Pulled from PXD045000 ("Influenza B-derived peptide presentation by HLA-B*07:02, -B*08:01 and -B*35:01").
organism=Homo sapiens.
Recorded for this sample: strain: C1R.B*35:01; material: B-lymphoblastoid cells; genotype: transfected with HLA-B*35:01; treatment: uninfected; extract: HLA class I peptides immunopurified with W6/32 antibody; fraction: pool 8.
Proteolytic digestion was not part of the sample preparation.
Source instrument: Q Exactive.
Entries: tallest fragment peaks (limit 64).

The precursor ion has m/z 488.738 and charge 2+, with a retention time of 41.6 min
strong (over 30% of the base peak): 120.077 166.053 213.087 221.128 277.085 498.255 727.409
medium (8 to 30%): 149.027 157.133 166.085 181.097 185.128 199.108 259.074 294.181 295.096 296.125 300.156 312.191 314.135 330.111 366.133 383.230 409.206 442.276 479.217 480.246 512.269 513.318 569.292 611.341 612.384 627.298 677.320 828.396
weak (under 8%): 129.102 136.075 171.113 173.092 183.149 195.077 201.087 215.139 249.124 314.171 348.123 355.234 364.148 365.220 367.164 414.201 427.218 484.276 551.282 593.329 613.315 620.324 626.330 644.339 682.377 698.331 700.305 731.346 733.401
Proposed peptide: IADPTLAEM(ox)
Match probability: 99%
Lower-ranked matches: none in contention
Modifications: oxidation on M9
Elemental formula: C41H69N9O16S
Calculated mass: 975.4583 Da
Order not shown by the fragments: I1-A2, P4-T5
Peaks accounted for: a2+ 157.133, y1+ 166.053, b2+ 185.128, y2-H2O+ 277.085, internal PTL-H2O 294.181, y2+ 295.096, internal DPT-H2O 296.125, b3+ 300.156, internal PTL 312.191, internal DPT 314.135, internal LAE 314.171, y3-H2O+ 348.123, y3+ 366.133, internal PTLA 383.230, internal DPTL 427.218, y4+ 479.217, b5-H2O+ 480.246, b5+ 498.255, internal PTLAE 512.269, b6-H2O+ 593.329, b6+ 611.341, y6-CH4SO+ 613.315, y6+ 677.320, b7+ 682.377